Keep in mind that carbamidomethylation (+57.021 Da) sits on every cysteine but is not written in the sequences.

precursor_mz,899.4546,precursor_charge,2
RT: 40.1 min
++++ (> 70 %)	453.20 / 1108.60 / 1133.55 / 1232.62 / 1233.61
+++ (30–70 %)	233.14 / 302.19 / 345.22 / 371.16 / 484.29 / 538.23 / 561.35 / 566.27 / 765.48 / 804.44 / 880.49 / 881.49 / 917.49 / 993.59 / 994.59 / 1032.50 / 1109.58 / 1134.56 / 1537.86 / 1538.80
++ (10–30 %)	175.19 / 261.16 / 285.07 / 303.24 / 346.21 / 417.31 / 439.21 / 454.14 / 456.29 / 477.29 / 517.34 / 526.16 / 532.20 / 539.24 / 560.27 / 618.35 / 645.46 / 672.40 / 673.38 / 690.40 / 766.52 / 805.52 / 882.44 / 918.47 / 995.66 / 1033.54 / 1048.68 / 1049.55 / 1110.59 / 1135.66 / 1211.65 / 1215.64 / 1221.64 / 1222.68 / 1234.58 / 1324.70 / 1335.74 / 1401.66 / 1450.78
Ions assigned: 175.19 y1 +R, 303.24 y2 +Q, 517.34 y4 +TL, 618.35 y5 +T, 765.48 y6 +F, 880.49 y7 +D, 993.59 y8 +I, 1108.60 y9 +D, 1221.64 y10 +L, 1335.74 y11 +N, 1450.78 y12 +D, 1537.86 y13 +S, 261.16 b2 +LF, 690.40 b6, 1033.54 b9 +DID, 560.27 b5-NH3, 672.40 b6-H2O, 673.38 b6-NH3, 233.14 a2, 766.52 y6 isotope, 881.49 y7 isotope, 994.59 y8 isotope, 1109.58 y9 isotope, 1222.68 y10 isotope, 1538.80 y13 isotope
Ranking:
1. LFSDNLDIDFTTLQR (prob. 99%)
PTMs: none
Chemical formula: C80H124N20O27
Precursor mass error: +0.1 ppm
Intensity explained: 38%
Backbone bonds with an ion: 12 of 14
Observed mass: 1796.895 Da
Residues the ladder does not order: L1-F2, T12-L13

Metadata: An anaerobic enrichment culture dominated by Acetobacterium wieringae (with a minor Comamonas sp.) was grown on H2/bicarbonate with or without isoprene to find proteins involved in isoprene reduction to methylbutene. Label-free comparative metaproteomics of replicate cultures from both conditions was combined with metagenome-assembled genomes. Sample conditions: organism: enrichment culture (Acetobacterium wieringae and Comamonas sp.); material: cells; medium: H2/bicarbonate minimal medium; treatment: isoprene; time: 10 days. The protease here was trypsin. Instrument used: Orbitrap Fusion Lumos. Fragmentation used: HCD. The fragment scans are low resolution (about ±0.5 m/z).